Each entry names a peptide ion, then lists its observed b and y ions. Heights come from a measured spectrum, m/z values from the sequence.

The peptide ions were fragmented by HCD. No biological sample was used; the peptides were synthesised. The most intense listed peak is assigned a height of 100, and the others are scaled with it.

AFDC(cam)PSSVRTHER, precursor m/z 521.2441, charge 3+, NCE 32
(672.310 100) y11++;
(614.796 67) y10++;
(534.781 43) y9++;
(745.844 9) y12++;
(219.113 8) b2+;
(175.119 6) y1+;
(334.140 3) b3+;
(486.254 3) y8++;
(442.738 2) y7++

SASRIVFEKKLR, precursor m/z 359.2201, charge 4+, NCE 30
(425.935 100) y10+++;
(449.614 82) y11+++;
(416.298 76) y3+;
(544.393 40) y4+;
(288.203 36) y2+;
(272.700 24) y4++;
(175.119 20) y1+;
(673.436 20) y5+;
(159.076 17) b2+;
(410.756 15) y6++;
(820.504 12) y6+;
(402.210 11) b4+;
(460.290 8) y7++;
(337.221 5) y5++;
(638.398 5) y10++;
(515.294 4) b5+;
(516.832 4) y8++;
(614.362 4) b6+;
(396.924 3) y9+++

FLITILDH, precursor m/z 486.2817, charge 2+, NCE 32
(598.320 100) y5+;
(271.104 98) y2+;
(156.077 91) y1+;
(261.160 90) b2+;
(711.404 87) y6+;
(384.188 69) y3+;
(497.272 40) y4+;
(824.488 14) y7+

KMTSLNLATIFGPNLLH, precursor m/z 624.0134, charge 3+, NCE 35
(797.430 100) y7+;
(650.362 86) y6+;
(156.077 83) y1+;
(675.349 63) b6+;
(593.341 47) y5+;
(960.518 47) b9+;
(788.433 43) b7+;
(269.161 34) y2+;
(297.174 33) y5++;
(859.471 24) b8+;
(1011.562 18) y9+;
(394.720 15) b7++;
(561.307 14) b5+;
(910.515 14) y8+;
(496.288 13) y4+;
(1073.602 13) b10+;
(399.219 11) y7++;
(480.763 11) b9++;
(382.245 10) y3+;
(338.178 8) b6++;
(325.685 7) y6++;
(361.190 7) b3+;
(430.239 5) b8++;
(260.143 4) b2+

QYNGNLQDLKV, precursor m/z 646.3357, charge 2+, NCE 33
(246.181 100) y2+;
(1000.542 56) y9+;
(359.265 40) y3+;
(886.499 39) y8+;
(474.292 36) y4+;
(602.351 27) y5+;
(715.435 24) y6+;
(292.129 19) b2+;
(587.796 11) b10++;
(829.478 11) y7+;
(1163.605 11) y10+;
(118.086 6) y1+;
(406.172 6) b3+;
(690.321 4) b6+;
(358.221 2) y6++;
(463.194 2) b4+;
(933.406 2) b8+;
(1046.490 2) b9+;
(1174.585 2) b10+

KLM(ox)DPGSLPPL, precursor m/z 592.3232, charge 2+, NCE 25
(326.207 100) y3+;
(858.439 50) b8+;
(229.155 13) y2+;
(478.250 6) b9++;
(745.355 4) b7+;
(504.249 3) b4+;
(955.492 3) b9+;
(429.723 2) b8++;
(526.776 2) b10++;
(439.292 1) y4+;
(680.398 1) y7+

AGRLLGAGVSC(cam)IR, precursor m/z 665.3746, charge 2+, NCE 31
(819.414 100) y8+;
(175.119 82) y1+;
(1045.582 45) y10+;
(285.167 42) b3+;
(932.498 42) y9+;
(691.356 30) y6+;
(795.484 24) b9+;
(1042.546 23) b11+;
(1155.630 23) b12+;
(511.335 20) b5+;
(288.203 18) y2+;
(762.393 16) y7+;
(398.251 14) b4+;
(882.516 12) b10+;
(535.266 10) y4+;
(601.345 10) y11++;
(634.334 10) y5+;
(568.357 9) b6+;
(696.415 9) b8+;
(639.394 6) b7+;
(129.066 3) b2+

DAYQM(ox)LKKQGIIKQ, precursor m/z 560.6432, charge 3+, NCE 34
(147.076 100) y1+;
(275.171 55) y2+;
(747.429 53) y12++;
(187.071 43) b2+;
(601.868 36) y10++;
(665.897 27) y11++;
(388.255 19) y3+;
(558.361 19) y5+;
(814.515 15) y7+;
(350.135 12) b3+;
(528.350 12) y9++;
(407.761 10) y7++;
(471.808 10) y8++;
(625.229 8) b5+;
(686.420 7) y6+;
(1055.693 7) y9+;
(478.193 6) b4+;
(942.609 6) y8+;
(767.427 5) b13++;
(994.503 5) b8+;
(738.313 3) b6+

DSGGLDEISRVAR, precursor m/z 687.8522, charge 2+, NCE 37
(630.339 100) y12++;
(415.746 61) y7++;
(175.119 42) y1+;
(317.109 19) b4+;
(351.224 12) y6++;
(586.823 10) y11++;
(345.224 7) y3+;
(246.156 6) y2+;
(430.193 5) b5+;
(473.259 5) y8++;
(558.312 5) y10++;
(1030.480 5) b10+;
(1200.585 5) b12+;
(203.066 4) b2+;
(529.801 4) y9++;
(545.220 4) b6+;
(830.484 4) y7+;
(1129.548 4) b11+;
(260.088 3) b3+;
(588.358 3) y5+;
(674.263 3) b7+;
(701.442 3) y6+;
(945.511 2) y8+

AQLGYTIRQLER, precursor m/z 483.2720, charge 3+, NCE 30
(624.857 100) y10++;
(568.315 46) y9++;
(200.103 21) b2+;
(175.119 6) y1+;
(458.272 5) y7++;
(539.804 4) y8++;
(688.886 3) y11++;
(313.187 2) b3+;
(407.748 1) y6++;
(545.304 1) y4+

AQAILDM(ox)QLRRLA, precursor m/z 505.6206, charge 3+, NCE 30
(566.319 100) y9++;
(509.777 74) y8++;
(452.263 71) y7++;
(656.861 42) b11++;
(658.379 32) y11++;
(200.103 29) b2+;
(271.140 10) b3+;
(384.224 10) b4+;
(378.746 6) y6++;
(359.240 3) y3+;
(622.861 3) y10++